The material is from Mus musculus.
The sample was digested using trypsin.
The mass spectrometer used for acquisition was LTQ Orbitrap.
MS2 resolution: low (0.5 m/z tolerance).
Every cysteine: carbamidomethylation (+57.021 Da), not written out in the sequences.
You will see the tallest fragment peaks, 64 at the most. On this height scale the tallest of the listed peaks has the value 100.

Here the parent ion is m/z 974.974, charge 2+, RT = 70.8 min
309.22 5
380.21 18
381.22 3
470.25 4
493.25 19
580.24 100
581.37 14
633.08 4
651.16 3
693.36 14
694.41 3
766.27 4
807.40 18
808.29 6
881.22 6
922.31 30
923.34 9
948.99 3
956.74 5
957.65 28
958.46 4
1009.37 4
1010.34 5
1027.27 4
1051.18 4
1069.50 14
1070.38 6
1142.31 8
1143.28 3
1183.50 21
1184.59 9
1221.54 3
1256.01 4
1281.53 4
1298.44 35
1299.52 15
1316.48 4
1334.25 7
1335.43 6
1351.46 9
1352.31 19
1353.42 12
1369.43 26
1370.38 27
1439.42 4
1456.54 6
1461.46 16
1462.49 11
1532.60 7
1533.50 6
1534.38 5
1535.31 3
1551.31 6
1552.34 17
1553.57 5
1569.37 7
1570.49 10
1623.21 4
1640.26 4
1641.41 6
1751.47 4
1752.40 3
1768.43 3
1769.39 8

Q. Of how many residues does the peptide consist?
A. It contains 17 residues.

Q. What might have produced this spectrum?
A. TSIDAYDNFDNISLAQR[+6.0201], probability 99%

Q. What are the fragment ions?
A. y2 at 309.22 | y3 at 380.21 | y3 isotope at 381.22 | b5-H2O at 470.25 | y4 at 493.25 | y5 at 580.24 | y5 isotope at 581.37 | b6-H2O at 633.08 | b6 at 651.16 | y6 at 693.36 | y6 isotope at 694.41 | b7 at 766.27 | y7 at 807.40 | y7 isotope at 808.29 | y8 at 922.31 | y8 isotope at 923.34 | b9-H2O at 1009.37 | b9-NH3 at 1010.34 | b9 at 1027.27 | y9 at 1069.50 | y9 isotope at 1070.38 | b10 at 1142.31 | b10 isotope at 1143.28 | y10 at 1183.50 | y10 isotope at 1184.59 | y11-NH3 at 1281.53 | y11 at 1298.44 | y11 isotope at 1299.52 | b12-H2O at 1351.46 | b12-NH3 at 1352.31 | b12-NH3 isotope at 1353.42 | b12 at 1369.43 | b12 isotope at 1370.38 | b13-NH3 at 1439.42 | b13 at 1456.54 | y12 at 1461.46 | y12 isotope at 1462.49 | y13 at 1532.60 | y13 isotope at 1533.50

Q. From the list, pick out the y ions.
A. y2, y3, y4, y5, y6, y7, y8, y9, y10, y11, y12 and y13.

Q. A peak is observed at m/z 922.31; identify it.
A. It is y8 at m/z 922.31: the last 8 residues (DNISLAQR), charge 1+.

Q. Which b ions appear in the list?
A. b6, b7, b9, b10, b12 and b13.